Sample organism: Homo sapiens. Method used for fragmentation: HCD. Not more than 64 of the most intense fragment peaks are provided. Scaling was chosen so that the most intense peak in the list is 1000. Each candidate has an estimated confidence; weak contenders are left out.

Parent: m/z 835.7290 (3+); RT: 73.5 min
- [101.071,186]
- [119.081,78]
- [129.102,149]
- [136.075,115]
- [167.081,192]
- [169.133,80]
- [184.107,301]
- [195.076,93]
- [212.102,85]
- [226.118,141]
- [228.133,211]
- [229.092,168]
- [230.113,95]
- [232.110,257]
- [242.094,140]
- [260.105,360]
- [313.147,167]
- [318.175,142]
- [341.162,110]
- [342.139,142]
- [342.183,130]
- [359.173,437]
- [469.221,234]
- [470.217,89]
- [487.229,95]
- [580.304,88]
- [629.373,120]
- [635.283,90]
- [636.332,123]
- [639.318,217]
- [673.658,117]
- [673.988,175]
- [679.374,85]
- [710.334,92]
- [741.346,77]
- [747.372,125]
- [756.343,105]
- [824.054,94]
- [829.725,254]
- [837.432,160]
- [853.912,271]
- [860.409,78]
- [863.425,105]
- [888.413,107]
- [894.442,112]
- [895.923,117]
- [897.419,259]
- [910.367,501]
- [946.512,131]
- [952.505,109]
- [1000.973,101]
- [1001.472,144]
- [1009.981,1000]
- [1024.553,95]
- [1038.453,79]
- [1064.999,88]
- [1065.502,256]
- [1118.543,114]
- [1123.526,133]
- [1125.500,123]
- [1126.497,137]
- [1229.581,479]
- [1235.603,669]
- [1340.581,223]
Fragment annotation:
318.175	y3 +NGK
910.367	y8
1038.453	y9 +K
1125.500	y10 +S
1340.581	y12 +SQ
853.912	y16 2+
897.419	y17 2+ +S
1009.981	y19 2+ +PQ
1123.526	y21 2+ +VQ
260.105	b2 +QM
359.173	b3 +V
487.229	b4 +Q
129.102	y1-H2O
888.413	y17-H2O 2+
1000.973	y19-H2O 2+
1001.472	y19-NH3 2+
1064.999	y20-H2O 2+
1065.502	y20-NH3 2+
242.094	b2-H2O
341.162	b3-H2O
469.221	b4-H2O
1235.603	b12-NH3
101.071	a1
232.110	a2
829.725	prec-H2O 3+
226.118	QP internal
228.133	VQ internal
313.147	PQS internal
580.304	PQSPVA internal
136.075	Y immonium
1126.497	y10 isotope
Rank 1: QMVQPQSPVAVSQSKPGC(cam)YDNGK
Confidence: good, 90%
Modified residues: carbamidomethylation on C18
Formula: C105H169N31O36S2
Monoisotopic mass: 2504.1788 Da
Backbone bonds with an ion: 10 of 22
Protein: Fibronectin (FN1, P02751)
Species: Homo sapiens
Observed mass: 2504.165 Da
Residues the ladder does not order: Q1-M2, P5-Q6, P8-V11, S12-Q13, P16-D20, N21-K23